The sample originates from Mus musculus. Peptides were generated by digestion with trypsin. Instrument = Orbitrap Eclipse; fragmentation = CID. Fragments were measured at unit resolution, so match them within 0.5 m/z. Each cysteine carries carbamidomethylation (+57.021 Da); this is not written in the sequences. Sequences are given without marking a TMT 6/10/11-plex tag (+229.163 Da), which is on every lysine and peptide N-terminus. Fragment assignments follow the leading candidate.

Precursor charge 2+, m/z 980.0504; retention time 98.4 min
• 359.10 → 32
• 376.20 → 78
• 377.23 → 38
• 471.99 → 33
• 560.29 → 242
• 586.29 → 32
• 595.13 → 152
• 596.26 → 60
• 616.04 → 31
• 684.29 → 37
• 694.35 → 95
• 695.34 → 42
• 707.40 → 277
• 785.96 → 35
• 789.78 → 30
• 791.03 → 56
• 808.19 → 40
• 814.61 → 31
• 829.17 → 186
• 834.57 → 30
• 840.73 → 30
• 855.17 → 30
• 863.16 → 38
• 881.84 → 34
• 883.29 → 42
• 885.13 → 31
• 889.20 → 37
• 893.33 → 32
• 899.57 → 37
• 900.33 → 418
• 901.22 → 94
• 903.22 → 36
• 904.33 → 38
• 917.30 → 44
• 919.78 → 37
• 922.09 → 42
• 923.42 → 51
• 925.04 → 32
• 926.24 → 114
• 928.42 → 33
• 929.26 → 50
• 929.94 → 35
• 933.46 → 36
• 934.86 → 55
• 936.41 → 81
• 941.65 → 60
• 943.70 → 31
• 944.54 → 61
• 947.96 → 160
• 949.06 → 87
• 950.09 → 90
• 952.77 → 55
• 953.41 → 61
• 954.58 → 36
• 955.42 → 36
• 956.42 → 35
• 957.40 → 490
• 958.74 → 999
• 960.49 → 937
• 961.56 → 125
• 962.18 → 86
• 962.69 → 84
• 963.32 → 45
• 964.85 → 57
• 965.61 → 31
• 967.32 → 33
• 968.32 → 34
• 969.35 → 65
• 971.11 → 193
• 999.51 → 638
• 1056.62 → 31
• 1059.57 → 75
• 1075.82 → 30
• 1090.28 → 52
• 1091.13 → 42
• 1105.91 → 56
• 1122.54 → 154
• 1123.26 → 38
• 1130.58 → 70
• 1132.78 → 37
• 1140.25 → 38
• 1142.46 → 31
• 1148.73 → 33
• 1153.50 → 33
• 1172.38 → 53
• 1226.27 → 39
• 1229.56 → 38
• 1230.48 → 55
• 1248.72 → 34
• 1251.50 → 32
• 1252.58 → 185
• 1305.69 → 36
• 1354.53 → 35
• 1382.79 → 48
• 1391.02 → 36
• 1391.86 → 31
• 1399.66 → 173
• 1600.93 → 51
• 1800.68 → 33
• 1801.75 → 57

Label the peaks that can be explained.
y7 = 960.49 | b8 = 999.51 | b7 = 900.33 | y4 = 707.40 | y3 = 560.29 | p-18^2 = 971.11 | b6 = 829.17 | b11 = 1252.58 | b12 = 1399.66 | y7 isotope = 961.56 | b7 isotope = 901.22 | y1 = 376.20 | y8 = 1059.57 | y9 = 1130.58 | y14 = 1600.93 | b7-17 = 883.29 | b10 = 1153.50 | b1 = 359.10 | b3 = 586.29

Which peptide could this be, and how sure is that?
ELNGGEAVPGVFPSK
Certainty: 0.99

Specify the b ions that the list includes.
b1, b3, b6, b7, b8, b10, b11 and b12.

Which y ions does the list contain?
y1, y3, y4, y7, y8, y9 and y14.

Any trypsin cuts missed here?
Count: 0.